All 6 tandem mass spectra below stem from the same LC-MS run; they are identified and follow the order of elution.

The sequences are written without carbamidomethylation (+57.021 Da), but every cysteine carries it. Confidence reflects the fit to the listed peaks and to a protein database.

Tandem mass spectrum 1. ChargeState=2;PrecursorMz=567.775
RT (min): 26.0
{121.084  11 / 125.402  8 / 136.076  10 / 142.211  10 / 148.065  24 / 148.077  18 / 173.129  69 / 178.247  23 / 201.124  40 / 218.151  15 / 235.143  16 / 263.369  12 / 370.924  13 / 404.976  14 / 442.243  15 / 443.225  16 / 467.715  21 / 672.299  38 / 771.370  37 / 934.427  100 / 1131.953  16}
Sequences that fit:
* TVYVDDGTHK (prob. 0.90)
Modified residues: none
Backbone bonds with an ion: 4 of 9
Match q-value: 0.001
Precursor neutral mass: 1133.535 Da
Fragment annotation:
y8: 934.43
a2: 173.13
b2: 201.12
y6: 672.30
y7: 771.37
y8^2: 467.72
y4: 442.24
imm. Y: 136.08

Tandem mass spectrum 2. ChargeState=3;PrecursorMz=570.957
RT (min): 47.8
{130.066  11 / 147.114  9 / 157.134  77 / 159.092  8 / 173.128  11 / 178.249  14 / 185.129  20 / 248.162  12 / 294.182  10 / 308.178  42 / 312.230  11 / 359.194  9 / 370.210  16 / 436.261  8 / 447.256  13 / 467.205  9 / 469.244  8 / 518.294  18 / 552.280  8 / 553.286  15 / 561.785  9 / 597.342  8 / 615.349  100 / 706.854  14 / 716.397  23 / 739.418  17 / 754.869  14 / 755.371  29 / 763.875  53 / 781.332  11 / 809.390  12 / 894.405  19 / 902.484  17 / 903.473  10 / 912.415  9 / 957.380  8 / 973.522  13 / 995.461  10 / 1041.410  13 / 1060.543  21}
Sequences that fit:
* AINSAGHSAWTPAAQTK (prob. 0.99)
Modified residues: none
Backbone bonds with an ion: 11 of 16
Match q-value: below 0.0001
Precursor neutral mass: 1709.849 Da
Fragment annotation:
y6: 615.35
a2: 157.13
y15^2: 763.88
y6^2: 308.18
y15-NH3^2: 755.37
y7: 716.40
y10: 1060.54
b2: 185.13
y5: 518.29
y8: 902.48
y15-H2O^2: 754.87
y14^2: 706.85
y4: 447.26
y9: 973.52
b9: 809.39
y2: 248.16
b10: 995.46
y1: 147.11
y3-NH3: 359.19
PAAQT internal: 469.24
imm. W: 159.09
y6-H2O: 597.34

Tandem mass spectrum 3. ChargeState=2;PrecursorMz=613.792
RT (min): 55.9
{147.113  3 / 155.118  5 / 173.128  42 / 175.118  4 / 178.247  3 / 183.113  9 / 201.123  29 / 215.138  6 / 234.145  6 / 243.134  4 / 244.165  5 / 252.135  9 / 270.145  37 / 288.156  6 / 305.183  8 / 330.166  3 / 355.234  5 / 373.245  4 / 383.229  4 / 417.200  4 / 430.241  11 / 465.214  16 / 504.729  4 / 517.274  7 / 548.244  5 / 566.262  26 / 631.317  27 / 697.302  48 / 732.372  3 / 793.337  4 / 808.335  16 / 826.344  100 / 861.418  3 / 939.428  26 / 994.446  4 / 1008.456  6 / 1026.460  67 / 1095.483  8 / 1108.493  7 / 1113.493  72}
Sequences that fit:
* ISSIEMTCASK (prob. 0.99)
Modified residues: only the fixed ones
Backbone bonds with an ion: 10 of 10
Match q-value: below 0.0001
Precursor neutral mass: 1225.569 Da
Fragment annotation:
y7: 826.34
y10: 1113.49
y9: 1026.46
y6: 697.30
a2: 173.13
b3-H2O: 270.15
b2: 201.12
y5: 566.26
y8: 939.43
y7-H2O: 808.34
y4: 465.21
b2-H2O: 183.11
y3: 305.18
y10-H2O: 1095.48
y2: 234.15
y9-H2O: 1008.46
IE-CO internal: 215.14
b3: 288.16
IE internal: 243.13
y9-H2O^2: 504.73
b4-H2O: 383.23
SSIE internal: 417.20
y1: 147.11
SIE internal: 330.17

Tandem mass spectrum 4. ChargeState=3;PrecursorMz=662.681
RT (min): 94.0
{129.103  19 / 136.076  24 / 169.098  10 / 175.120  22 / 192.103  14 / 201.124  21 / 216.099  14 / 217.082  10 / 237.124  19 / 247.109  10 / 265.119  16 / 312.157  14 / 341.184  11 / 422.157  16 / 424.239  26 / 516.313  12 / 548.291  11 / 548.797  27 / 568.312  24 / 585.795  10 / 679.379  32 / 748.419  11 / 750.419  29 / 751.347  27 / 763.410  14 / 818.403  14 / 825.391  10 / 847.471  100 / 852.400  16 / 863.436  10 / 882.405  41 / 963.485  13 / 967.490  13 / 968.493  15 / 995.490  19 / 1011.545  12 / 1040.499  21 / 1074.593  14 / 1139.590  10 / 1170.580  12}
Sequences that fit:
* NTVEQPDKGAVPAYLLDR (prob. 0.90)
Modified residues: none
Backbone bonds with an ion: 8 of 17
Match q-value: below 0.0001
Precursor neutral mass: 1985.021 Da
Fragment annotation:
y7: 847.47
y5: 679.38
y6: 750.42
y7^2: 424.24
imm. Y: 136.08
PDKGAV internal: 568.31
y1: 175.12
b10: 1040.50
TV internal: 201.12
y10: 1074.59
b2: 216.10
y14-NH3^2: 763.41
y4: 516.31
PDK internal: 341.18
PA internal: 169.10

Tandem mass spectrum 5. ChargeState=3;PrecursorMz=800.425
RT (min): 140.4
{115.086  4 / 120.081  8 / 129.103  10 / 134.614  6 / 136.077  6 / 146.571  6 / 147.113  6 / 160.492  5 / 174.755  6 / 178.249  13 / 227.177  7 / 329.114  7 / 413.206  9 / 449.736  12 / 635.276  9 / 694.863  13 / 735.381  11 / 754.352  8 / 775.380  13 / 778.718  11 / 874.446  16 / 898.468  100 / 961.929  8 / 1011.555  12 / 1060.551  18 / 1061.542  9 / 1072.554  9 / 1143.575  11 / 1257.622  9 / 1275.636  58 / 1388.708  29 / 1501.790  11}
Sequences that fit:
* (pyro)-QTVTQPHVSVTNLLPGTFYSVK (prob. 0.90)
Modified residues: cyclisation to pyroglutamate on the N-terminus
Backbone bonds with an ion: 8 of 21
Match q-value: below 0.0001
Precursor neutral mass: 2398.253 Da
Fragment annotation:
y8: 898.47
b12: 1275.64
b13: 1388.71
b10: 1060.55
b8: 874.45
b7: 775.38
b13^2: 694.86
y9: 1011.56
y8^2: 449.74
b14: 1501.79
b11-H2O: 1143.58
y1-H2O: 129.10
b4: 413.21
b12-H2O: 1257.62
imm. F: 120.08
LL internal: 227.18
imm. Y: 136.08
y1: 147.11

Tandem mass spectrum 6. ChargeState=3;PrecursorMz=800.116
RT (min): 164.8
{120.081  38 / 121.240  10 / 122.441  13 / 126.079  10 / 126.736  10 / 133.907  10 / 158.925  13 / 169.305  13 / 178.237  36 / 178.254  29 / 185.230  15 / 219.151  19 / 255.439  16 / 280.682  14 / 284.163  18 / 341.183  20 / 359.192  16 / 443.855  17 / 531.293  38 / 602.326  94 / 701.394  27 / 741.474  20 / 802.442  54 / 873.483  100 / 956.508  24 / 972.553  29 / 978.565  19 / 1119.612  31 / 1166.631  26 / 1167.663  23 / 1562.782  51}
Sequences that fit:
* STIGIVQQEPIIFVATVAENIR (prob. 0.90)
Modified residues: none
Backbone bonds with an ion: 10 of 21
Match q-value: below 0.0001
Precursor neutral mass: 2397.326 Da
Fragment annotation:
y8: 873.48
y5: 602.33
y7: 802.44
y4: 531.29
imm. F: 120.08
y10: 1119.61
y9: 972.55
y6: 701.39
b11: 1166.63
b9: 956.51
b4-H2O: 341.18
b3-H2O: 284.16
b4: 359.19

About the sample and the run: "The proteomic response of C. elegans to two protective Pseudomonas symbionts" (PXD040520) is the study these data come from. The biological material was derived from Caenorhabditis elegans. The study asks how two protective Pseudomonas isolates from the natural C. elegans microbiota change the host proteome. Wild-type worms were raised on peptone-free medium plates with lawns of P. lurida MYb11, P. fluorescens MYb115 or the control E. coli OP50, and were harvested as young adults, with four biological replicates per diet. Digestion: trypsin. The peptide ions were fragmented by HCD; the mass spectrometer was Orbitrap Fusion Lumos.